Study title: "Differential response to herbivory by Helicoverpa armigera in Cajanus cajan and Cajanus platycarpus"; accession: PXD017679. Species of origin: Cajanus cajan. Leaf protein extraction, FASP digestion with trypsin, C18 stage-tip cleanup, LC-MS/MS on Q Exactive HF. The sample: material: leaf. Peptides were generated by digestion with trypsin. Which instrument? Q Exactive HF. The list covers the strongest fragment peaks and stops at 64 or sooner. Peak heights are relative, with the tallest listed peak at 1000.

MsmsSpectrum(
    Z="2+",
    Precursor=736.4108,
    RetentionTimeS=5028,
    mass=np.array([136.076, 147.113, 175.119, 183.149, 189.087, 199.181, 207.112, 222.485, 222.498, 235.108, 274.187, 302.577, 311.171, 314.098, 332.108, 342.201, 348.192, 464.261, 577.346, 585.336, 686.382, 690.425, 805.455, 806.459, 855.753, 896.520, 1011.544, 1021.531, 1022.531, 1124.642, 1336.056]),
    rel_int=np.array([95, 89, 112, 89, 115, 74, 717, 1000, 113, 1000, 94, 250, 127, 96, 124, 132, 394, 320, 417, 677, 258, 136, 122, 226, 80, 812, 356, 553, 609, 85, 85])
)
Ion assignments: y(1) +K at 147.11, y(5) at 585.34, y(6) +T at 686.38, y(8) +PI at 896.52, y(9) +D at 1011.54, b(2) +SF at 235.11, b(3) +L at 348.19, a(2) at 207.11, PNV internal at 311.17, LID internal at 342.20
Top candidate: SFLIDPITPNVQK 0.99
Matched intensity: 49%; Bonds covered: 7 of 12; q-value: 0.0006; Taxon: Cajanus cajan; Neutral mass: 1470.807 Da